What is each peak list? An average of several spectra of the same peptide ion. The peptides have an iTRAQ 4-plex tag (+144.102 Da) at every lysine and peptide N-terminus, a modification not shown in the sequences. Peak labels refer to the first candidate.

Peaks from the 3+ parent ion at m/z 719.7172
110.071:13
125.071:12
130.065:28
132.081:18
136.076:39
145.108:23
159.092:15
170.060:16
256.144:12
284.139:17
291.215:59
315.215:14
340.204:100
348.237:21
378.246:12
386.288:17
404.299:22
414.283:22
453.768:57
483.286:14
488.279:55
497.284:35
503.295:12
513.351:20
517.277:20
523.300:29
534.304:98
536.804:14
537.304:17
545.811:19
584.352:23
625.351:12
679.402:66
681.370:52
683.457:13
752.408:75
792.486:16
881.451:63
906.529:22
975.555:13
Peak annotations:
534.304 → y4
681.370 → y5 +F
752.408 → y6 +A
881.451 → y7 +E
679.402 → b3 +KFD
340.204 → b3^2+
792.486 → b4 +L
906.529 → b5 +N
453.768 → b5^2+
497.284 → b6^2+ +S
545.811 → b7^2+ +P
517.277 → y4-NH3
975.555 → b6-H2O
488.279 → b6-H2O^2+
536.804 → b7-H2O^2+
256.144 → PW-CO internal
284.139 → PW internal
136.076 → Y immonium
159.092 → W immonium
145.108 → intact tag
537.304 → b7-H2O^2+ M+1
Interpretation: KFDLNSPWEAFPVYR
Estimated confidence: 0.99
Backbone bonds with an ion: 9 of 14

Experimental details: Species sampled: Plasmodium falciparum. Fragmentation used: HCD.